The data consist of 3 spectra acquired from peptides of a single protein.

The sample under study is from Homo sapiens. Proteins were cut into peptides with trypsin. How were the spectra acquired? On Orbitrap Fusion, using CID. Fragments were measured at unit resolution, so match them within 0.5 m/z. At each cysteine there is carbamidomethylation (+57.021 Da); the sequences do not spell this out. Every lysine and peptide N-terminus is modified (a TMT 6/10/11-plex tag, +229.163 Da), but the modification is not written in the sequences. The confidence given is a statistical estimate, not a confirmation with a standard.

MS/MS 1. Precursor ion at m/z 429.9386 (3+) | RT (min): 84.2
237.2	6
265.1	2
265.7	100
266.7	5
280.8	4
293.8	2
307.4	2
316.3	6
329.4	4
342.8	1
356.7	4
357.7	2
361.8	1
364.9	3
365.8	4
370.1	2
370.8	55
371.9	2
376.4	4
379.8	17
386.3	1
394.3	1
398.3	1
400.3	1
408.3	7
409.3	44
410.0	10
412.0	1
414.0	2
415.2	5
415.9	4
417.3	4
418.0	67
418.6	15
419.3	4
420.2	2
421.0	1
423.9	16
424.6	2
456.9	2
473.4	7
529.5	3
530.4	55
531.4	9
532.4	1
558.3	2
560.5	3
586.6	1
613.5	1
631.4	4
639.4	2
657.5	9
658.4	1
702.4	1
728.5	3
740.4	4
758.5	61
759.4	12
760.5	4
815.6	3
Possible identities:
1. LNTVASPK (99%)
Peaks accounted for: 530.4 = a3, 423.9 = p-H2O+++, 657.5 = b4, 316.3 = y4++, 329.4 = b4++, 365.8 = y5++, 376.4 = y1, 631.4 = y4, 364.9 = b5++, 728.5 = b5, 815.6 = b6, 560.5 = y3, 658.4 = b4 13C

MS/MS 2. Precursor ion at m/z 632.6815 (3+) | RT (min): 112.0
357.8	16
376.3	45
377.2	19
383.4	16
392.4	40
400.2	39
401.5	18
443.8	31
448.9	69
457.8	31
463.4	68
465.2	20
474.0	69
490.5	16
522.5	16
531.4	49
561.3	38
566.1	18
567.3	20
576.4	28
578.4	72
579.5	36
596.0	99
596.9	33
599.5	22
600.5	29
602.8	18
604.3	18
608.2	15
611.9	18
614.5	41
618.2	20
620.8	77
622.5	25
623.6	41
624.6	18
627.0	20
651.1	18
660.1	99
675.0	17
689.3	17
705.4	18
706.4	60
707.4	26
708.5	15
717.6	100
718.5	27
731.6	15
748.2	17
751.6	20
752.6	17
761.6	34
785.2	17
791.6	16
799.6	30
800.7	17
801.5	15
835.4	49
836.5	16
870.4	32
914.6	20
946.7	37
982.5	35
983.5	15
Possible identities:
1. FLHSSIFEQDSK (99%)
Peaks accounted for: 717.6 = b10++, 596.0 = b8++, 660.1 = b9++, 578.4 = y3, 463.4 = y2, 706.4 = y4, 835.4 = y5, 531.4 = b7++, 376.3 = y1, 579.5 = y3 13C, 982.5 = y6, 457.8 = b6++, 707.4 = y4 13C, 914.6 = b6, 401.5 = b5++, 490.5 = b2, 522.5 = b7-H2O++, 357.8 = b4++, 836.5 = y5 13C, 983.5 = y6 13C

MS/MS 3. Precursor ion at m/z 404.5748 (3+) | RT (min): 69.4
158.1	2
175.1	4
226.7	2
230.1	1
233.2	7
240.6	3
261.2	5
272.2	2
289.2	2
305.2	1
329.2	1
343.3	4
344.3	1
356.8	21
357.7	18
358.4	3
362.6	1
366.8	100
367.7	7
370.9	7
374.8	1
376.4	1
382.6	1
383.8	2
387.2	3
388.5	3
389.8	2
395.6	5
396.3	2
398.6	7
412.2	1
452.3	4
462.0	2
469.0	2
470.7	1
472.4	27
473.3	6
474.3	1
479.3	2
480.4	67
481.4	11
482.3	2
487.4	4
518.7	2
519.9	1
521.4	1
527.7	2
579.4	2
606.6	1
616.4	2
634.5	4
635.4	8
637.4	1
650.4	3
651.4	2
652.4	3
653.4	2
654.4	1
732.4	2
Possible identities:
1. LHPYTVPR (99%)
Peaks accounted for: 366.8 = y6++, 480.4 = b2, 472.4 = y4, 481.4 = b2 13C, 635.4 = y5, 370.9 = b4++, 473.3 = y4 13C, 452.3 = a2, 343.3 = b1, 175.1 = y1, 732.4 = y6

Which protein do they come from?
Msx2-interacting protein (SPEN, Q96T58).